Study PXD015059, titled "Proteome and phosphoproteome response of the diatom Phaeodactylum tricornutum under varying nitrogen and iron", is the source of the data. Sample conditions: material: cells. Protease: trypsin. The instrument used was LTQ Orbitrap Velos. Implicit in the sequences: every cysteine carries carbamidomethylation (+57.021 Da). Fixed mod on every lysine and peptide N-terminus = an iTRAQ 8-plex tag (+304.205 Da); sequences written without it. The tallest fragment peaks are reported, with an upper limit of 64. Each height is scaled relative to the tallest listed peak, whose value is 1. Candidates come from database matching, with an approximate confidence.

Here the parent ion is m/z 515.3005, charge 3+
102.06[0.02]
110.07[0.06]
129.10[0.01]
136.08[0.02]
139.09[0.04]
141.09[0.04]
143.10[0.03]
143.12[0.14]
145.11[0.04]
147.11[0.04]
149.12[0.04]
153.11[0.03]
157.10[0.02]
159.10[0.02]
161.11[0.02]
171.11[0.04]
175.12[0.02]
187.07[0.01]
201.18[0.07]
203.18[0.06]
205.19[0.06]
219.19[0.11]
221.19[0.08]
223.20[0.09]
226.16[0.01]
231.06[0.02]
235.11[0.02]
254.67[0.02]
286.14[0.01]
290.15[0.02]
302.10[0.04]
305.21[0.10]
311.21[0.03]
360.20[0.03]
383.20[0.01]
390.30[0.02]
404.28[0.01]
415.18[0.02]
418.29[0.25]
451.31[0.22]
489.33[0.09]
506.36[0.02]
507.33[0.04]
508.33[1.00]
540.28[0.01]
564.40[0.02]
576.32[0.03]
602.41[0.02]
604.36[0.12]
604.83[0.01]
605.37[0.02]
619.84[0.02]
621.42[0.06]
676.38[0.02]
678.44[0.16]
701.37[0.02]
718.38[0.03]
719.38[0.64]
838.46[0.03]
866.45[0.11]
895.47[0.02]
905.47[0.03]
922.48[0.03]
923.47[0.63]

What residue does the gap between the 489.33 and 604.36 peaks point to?
Measured gap 115.03 versus residue mass 115.03: a match to aspartate (D).

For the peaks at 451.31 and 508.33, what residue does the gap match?
With a residue mass of 57.02, glycine (G) matches the gap of 57.02.

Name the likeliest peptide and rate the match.
LADDFGIGK
Probability correct: 0.99

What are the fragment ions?
508.33 (y2), 719.38 (b4), 923.47 (b6), 418.29 (b1), 451.31 (y1), 678.44 (y4), 143.12 (internal-GI-CO), 604.36 (b3), 866.45 (b5), 305.21 (intact tag), 489.33 (b2), 621.42 (y3), 302.10 (internal-ADD), 171.11 (internal-GI), 838.46 (a5), 905.47 (b6-H2O), 311.21 (y3²⁺), 390.30 (a1), 254.67 (y2²⁺), 895.47 (a6), 231.06 (internal-DD), 701.37 (b4-H2O), 226.16 (y1²⁺), 187.07 (internal-AD)

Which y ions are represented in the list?
y1, y2, y3 and y4.